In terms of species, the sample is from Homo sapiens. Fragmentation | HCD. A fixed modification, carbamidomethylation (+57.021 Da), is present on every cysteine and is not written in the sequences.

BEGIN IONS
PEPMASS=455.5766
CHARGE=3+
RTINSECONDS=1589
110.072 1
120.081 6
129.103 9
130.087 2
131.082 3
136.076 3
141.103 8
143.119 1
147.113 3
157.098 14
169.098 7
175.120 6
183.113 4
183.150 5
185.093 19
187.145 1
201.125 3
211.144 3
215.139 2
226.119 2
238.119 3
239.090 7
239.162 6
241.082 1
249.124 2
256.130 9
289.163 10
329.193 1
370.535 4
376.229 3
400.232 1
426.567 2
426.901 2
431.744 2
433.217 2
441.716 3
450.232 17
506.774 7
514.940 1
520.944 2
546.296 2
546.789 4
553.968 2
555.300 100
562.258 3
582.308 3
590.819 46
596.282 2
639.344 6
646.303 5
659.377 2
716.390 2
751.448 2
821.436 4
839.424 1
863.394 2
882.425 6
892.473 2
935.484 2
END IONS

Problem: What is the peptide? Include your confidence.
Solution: SPAPLPRPMENR [firm]

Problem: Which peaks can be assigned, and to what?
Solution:
555.300	y_9(2+)
590.819	y_10(2+)
185.093	b_2
450.232	y_7(2+)
157.098	a_2
289.163	y_2
256.130	b_3
141.103	internal-PA-CO
169.098	internal-PA
506.774	y_8(2+)
639.344	y_11(2+)
882.425	y_7-NH3
175.120	y_1
183.150	internal-PL-CO
646.303	y_5
370.535	y_9(3+)
546.789	y_9-NH3(2+)
582.308	y_10-NH3(2+)
441.716	y_7-NH3(2+)
238.119	b_3-H2O
211.144	internal-PL
546.296	y_9-H2O(2+)
426.901	y_11(3+) 13C
426.567	y_11(3+)
400.232	b_8-NH3(2+)